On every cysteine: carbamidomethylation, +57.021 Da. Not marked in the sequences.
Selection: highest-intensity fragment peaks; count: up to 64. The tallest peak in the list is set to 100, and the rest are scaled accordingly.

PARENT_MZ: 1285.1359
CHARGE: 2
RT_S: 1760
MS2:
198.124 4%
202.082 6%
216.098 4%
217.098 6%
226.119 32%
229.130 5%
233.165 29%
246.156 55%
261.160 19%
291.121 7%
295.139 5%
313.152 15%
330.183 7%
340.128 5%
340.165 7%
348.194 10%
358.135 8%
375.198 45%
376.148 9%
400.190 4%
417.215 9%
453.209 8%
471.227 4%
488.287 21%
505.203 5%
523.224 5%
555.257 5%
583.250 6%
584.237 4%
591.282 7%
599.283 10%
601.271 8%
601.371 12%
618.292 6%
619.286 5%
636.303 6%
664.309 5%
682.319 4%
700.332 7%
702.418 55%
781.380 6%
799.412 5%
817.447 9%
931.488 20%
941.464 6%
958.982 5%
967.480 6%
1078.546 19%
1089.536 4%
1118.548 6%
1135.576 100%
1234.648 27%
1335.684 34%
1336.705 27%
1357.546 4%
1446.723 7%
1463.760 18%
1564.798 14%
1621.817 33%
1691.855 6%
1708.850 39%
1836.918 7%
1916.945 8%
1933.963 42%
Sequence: FISSSNPQSGTQTVGFNDTLIEAR
Reliability: very high
PTMs: none
Bond coverage: 19 of 23
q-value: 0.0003
Source protein: Putative Outer membrane efflux protein (NITMOv2_4293, A0A0K2GI97)
Residues: 88-111
Organism: Nitrospira moscoviensis
Observed mass: 2568.257 Da
Order not shown by the fragments: F1-I2, S4-N6, A23-R24
Peaks accounted for:
mz,ion
1135.58,y10
246.16,y2
702.42,y6
375.20,y3
1933.96,y18
1708.85,y16
1335.68,y12
1621.82,y15
226.12,int(PQ)
233.17,a2
1234.65,y11
488.29,y4
931.49,y8
261.16,b2
1078.55,y9
1463.76,y13
313.15,int(PQS)
1564.80,y14
601.37,y5
599.28,int(PQSGTQ)
348.19,b3
817.45,y7
376.15,int(SSSN)
417.22,b4-H2O
1916.95,y18-NH3
340.17,int(NPQ)
1446.72,y13-NH3
1836.92,y17
330.18,b3-H2O
202.08,int(SN)
618.29,b6-H2O
1118.55,y10-NH3
1691.86,y16-NH3
967.48,y18^2
636.30,b6
295.14,int(PQS-H2O)
958.98,y18-NH3^2
229.13,y2-NH3
216.10,int(QS)
198.12,int(PQ-CO)

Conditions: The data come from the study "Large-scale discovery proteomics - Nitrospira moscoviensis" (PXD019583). The sample is from Nitrospira moscoviensis. Sample details: strain: M-1; genome: NZ_CP011801.1; material: cells; medium: NOB mineral salts medium with nitrite; setting: membrane bioreactor, steady state; extract: membrane protein fraction (DDM solubilised). Enzymatic digestion was performed using trypsin. MS used: Q Exactive.